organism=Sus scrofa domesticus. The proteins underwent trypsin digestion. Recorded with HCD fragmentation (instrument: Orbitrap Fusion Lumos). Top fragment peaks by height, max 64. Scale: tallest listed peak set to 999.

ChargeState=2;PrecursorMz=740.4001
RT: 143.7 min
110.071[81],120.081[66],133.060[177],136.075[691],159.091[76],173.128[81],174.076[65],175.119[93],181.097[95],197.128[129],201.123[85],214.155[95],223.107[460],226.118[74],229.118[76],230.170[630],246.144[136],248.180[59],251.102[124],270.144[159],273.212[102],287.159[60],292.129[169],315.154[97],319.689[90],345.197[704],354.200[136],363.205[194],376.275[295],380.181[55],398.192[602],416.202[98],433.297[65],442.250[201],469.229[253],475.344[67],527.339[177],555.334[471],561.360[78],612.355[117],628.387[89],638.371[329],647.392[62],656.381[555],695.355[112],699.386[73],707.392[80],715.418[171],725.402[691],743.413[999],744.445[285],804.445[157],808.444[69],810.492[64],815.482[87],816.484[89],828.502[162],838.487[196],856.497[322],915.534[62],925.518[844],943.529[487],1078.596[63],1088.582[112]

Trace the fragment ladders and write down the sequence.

Neutral precursor mass: 1478.786 Da, from m/z 740.4001 at charge 2+.

The b series goes from the N-terminus, and its starting value is a proton (1.007):
b1 345.197: +344.190 = D with the terminal +229.16
b2 442.250: +97.053 = P
b3 555.334: +113.084 = L/I
b4 656.381: +101.047 = T
b5 743.413: +87.032 = S
b6 856.497: +113.084 = L/I
b7 943.529: +87.032 = S
Final b -> MH+ less water: 518.25 = an unread stretch

Sequence with mass gaps: [+229.1629]-DPLTSLS[518.25]. Leu and Ile weigh the same, so both are written L.

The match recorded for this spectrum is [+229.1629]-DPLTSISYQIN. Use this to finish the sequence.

Gap 518.25 -> YQIN (518.249)
The peptide's calculated mass is 1478.782 Da.

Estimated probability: 99%
Identified fragments: b(5) at 743.41 | b(7)-H2O at 925.52 | b(1) at 345.20 | immonium Y at 136.08 | b(5)-H2O at 725.40 | intact tag at 230.17 | b(4) at 656.38 | b(7) at 943.53 | b(3) at 555.33 | int SY-CO at 223.11 | b(4)-H2O at 638.37 | b(6) at 856.50 | b(2) at 442.25 | b(6)-H2O at 838.49 | y(1) at 133.06 | a(3) at 527.34 | a(5) at 715.42 | int YQ at 292.13 | a(6) at 828.50 | y(2) at 246.14 | int SY at 251.10 | b(8)-H2O at 1088.58 | a(4) at 628.39 | int SI at 201.12 | int SI-CO at 173.13 | y(2)-NH3 at 229.12 | a(7) at 915.53